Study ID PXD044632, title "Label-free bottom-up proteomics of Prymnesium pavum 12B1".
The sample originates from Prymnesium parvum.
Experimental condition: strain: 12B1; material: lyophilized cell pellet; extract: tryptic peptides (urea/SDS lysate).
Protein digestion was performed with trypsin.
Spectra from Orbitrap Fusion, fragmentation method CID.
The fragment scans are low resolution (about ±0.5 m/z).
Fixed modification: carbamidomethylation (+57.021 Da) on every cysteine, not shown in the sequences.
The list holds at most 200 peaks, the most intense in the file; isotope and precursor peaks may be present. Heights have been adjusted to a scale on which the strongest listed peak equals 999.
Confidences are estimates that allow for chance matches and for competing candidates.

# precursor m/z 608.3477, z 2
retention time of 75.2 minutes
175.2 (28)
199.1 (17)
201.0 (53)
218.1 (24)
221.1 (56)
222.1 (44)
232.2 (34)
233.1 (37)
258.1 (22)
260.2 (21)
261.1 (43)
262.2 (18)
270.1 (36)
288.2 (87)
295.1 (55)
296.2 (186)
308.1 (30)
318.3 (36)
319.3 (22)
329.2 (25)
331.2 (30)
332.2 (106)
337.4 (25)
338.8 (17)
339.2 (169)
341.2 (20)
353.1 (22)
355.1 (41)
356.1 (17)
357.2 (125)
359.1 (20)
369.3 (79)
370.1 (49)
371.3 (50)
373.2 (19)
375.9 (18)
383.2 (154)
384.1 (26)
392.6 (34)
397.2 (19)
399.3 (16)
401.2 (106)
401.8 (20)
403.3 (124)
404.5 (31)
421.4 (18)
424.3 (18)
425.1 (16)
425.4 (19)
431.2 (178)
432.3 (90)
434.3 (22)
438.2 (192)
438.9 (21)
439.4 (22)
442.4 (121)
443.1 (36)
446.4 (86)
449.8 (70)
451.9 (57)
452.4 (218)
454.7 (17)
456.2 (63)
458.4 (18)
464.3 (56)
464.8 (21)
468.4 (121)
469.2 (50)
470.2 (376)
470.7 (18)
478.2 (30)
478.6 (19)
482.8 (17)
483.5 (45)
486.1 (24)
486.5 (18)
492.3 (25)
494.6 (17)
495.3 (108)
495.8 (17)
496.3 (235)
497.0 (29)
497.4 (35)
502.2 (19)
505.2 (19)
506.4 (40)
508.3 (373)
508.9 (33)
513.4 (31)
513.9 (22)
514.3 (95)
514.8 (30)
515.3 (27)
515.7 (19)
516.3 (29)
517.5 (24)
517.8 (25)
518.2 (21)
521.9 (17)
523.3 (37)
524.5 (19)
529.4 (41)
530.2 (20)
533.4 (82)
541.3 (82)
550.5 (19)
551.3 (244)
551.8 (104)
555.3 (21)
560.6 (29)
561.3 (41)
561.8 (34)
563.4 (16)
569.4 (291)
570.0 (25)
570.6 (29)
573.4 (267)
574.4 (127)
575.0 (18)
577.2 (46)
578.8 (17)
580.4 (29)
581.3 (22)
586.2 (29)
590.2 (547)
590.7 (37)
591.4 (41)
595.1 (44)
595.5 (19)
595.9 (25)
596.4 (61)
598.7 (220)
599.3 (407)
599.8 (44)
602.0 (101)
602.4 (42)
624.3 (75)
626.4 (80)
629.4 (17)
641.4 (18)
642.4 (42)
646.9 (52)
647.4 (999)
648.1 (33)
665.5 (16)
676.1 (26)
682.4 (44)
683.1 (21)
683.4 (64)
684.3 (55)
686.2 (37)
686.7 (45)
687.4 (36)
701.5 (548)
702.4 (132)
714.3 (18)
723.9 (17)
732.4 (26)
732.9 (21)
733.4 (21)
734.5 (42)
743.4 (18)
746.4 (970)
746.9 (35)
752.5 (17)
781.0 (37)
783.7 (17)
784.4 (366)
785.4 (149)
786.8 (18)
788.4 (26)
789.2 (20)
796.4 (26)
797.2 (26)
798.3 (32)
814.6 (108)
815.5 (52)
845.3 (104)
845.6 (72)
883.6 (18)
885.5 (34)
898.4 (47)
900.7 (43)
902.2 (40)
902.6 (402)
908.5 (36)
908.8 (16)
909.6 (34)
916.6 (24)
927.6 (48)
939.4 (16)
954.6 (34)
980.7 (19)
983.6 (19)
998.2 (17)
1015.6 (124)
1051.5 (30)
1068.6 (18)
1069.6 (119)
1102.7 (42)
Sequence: ISIGVVGGSDLAK (very high, 99%)
Modified residues: none
Chemical formula: C53H94N14O18
Monoisotopic mass: 1214.6871 Da
Mass error: -5.1 ppm
Cleavages seen: 12 of 12
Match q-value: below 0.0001
Protein: Phosphomannomutase (AB1Y20_019618, A0AB34JSZ5)
Position in protein: 39-51
Protein's organism: Prymnesium parvum
Precursor neutral mass: 1214.681 Da
Order taken from the database: none
Peak identities:
- y2, 218.1
- y3, 331.2
- y4, 446.4
- y5, 533.4
- y6, 590.2
- y7, 647.4
- y8, 746.4
- y10, 902.6
- y11, 1015.6
- y11^2, 508.3
- y12, 1102.7
- y12^2, 551.8
- b4, 371.3
- b5, 470.2
- b6, 569.4
- b7, 626.4
- b8, 683.4
- b12, 1069.6
- y5-NH3, 516.3
- b5-H2O, 452.4
- b6-H2O, 551.3
- a5, 442.4
- prec-H2O^2, 599.3